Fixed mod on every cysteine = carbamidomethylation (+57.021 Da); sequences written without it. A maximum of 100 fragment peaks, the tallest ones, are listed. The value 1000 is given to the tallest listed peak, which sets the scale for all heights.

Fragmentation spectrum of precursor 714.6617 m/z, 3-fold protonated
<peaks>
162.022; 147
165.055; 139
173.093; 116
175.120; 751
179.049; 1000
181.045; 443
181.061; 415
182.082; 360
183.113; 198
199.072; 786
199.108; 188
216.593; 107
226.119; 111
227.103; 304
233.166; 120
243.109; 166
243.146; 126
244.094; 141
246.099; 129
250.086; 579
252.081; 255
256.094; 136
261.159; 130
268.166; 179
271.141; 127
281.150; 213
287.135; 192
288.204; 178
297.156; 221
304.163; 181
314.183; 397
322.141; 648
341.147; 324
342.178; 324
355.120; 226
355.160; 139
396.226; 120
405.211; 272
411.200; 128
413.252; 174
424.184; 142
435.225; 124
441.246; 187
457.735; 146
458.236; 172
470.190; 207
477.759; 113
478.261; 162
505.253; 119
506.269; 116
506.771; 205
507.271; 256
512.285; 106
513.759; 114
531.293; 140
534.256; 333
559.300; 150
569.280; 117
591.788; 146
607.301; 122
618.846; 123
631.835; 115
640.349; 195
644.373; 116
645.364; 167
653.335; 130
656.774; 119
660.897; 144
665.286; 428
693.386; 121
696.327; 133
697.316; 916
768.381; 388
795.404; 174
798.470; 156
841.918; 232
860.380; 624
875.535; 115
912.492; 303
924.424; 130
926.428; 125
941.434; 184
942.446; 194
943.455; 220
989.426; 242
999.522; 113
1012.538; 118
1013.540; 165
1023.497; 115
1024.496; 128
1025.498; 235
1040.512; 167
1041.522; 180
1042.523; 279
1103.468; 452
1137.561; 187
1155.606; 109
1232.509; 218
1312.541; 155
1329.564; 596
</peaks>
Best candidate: AGGGVVADSVPENEYYETER (near certain)
Formula: C91H136N24O36 | Theoretical neutral mass: 2140.9549 Da | Mass error: +3.9 ppm | Explained intensity: 35% | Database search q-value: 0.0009 | Protein: Anthranilate synthase component 1 (trpE, A0A8T4CLE3) | Residues: 402-421 | Taxon: Methanococcus maripaludis | Observed mass: 2140.963 Da
Peak labels: 175.120 y1+; 243.109 b4+; 271.141 int. GGGV; 287.135 y2-NH3+; 304.163 y2+; 314.183 a5+; 341.147 int. PEN; 342.178 b5+; 405.211 y3+; 413.252 a6+; 441.246 b6+; 470.190 int. PENE; 512.285 b7+; 534.256 y4+; 656.774 y10-NH3++; 665.286 y10++; 696.327 b9-H2O+; 697.316 y5+; 795.404 b10-H2O+; 860.380 y6+; 941.434 y16-H2O++; 989.426 y7+; 1103.468 y8+; 1232.509 y9+; 1312.541 y10-NH3+; 1329.564 y10+

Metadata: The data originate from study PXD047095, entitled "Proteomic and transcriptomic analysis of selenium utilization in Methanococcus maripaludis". The sample under study is from Methanococcus maripaludis. Cell pellets lysed in urea/thiourea, reduced with DTT, alkylated with iodoacetamide, trypsin digested, ZipTip C18 desalted; nanoLC on Acclaim PepMap C18 with label-free DDA on a Q Exactive HF via NanoMate. The protein sample was treated with trypsin for digestion. Fragmented using HCD.